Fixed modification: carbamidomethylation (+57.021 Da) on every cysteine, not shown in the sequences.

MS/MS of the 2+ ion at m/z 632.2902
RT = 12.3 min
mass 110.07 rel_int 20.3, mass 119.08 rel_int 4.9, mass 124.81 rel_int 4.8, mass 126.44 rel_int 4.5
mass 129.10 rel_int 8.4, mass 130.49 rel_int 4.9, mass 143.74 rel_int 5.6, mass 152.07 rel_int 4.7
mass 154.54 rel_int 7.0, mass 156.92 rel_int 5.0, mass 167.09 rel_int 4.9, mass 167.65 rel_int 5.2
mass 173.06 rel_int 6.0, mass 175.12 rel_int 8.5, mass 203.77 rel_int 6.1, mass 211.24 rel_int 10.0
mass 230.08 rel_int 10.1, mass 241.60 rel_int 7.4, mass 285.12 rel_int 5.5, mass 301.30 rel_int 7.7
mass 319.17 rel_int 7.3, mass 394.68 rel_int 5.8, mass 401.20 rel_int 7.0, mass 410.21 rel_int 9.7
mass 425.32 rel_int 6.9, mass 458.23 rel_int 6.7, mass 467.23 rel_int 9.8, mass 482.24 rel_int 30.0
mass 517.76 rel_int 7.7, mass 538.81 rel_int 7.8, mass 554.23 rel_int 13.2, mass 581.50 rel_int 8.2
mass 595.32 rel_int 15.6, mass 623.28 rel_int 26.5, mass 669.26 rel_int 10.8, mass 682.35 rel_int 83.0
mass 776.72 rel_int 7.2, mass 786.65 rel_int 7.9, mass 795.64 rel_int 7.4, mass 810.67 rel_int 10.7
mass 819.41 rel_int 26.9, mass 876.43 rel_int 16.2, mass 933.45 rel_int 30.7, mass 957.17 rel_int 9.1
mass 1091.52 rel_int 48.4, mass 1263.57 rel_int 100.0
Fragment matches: 175.12 = y1, 319.17 = y3, 482.24 = y4, 595.32 = y5, 682.35 = y6, 819.41 = y7, 410.21 = y7++, 876.43 = y8, 933.45 = y9, 467.23 = y9++, 517.76 = y10++, 1091.52 = y11, 173.06 = b2, 230.08 = b3, 669.26 = b8, 401.20 = y7-H2O++, 458.23 = y9-H2O++, 623.28 = precursor-H2O++, 1263.57 = precursor, 110.07 = imm H
Sequences that fit:
1) GDGTGGHSIYGSR, 0.99
PTMs: none
Matched intensity: 73%
Bonds covered: 10 of 12
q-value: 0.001
Species: Apis mellifera
Neutral mass: 1262.566 Da

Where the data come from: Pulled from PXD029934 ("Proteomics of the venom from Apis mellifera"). The sample was obtained from Apis mellifera. Conditions of this sample: material: crude venom. Digestion of the proteins employed trypsin. What were the spectra measured on? Q Exactive HF-X.